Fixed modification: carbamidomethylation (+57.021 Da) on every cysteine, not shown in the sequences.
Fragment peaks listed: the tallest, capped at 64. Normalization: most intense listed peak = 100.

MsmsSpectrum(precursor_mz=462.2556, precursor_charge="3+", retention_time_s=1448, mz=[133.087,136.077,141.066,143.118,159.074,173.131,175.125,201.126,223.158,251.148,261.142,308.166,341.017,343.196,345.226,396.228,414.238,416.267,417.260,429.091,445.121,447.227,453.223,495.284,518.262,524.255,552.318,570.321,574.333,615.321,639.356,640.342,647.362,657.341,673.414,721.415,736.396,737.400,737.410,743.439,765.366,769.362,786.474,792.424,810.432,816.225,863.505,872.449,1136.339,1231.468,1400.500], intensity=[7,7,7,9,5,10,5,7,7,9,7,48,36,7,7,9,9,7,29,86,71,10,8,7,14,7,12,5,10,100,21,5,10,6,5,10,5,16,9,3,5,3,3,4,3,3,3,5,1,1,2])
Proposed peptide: TVAAAVGSIPAGNTR [0.99]
Calculated mass: 1383.7470 Da; Share of listed intensity explained: 38%; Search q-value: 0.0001; Taxon: Actinidia chinensis
Assigned peaks:
173.131: a2
201.126: b2
308.166: y6(2+)
343.196: b4
396.228: b5-H2O
414.238: b5
447.227: y4
495.284: b6-H2O
518.262: y5
552.318: b7-H2O
570.321: b7
615.321: y6
639.356: b8-H2O
872.449: y9

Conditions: Species sampled: Actinidia chinensis. Sample details: material: extracellular vesicles from pollen; treatment: germinated pollen; medium: germination medium (10% sucrose, boric acid, calcium nitrate). Peptides were produced with trypsin as the protease. The instrument in this experiment was TripleTOF 6600.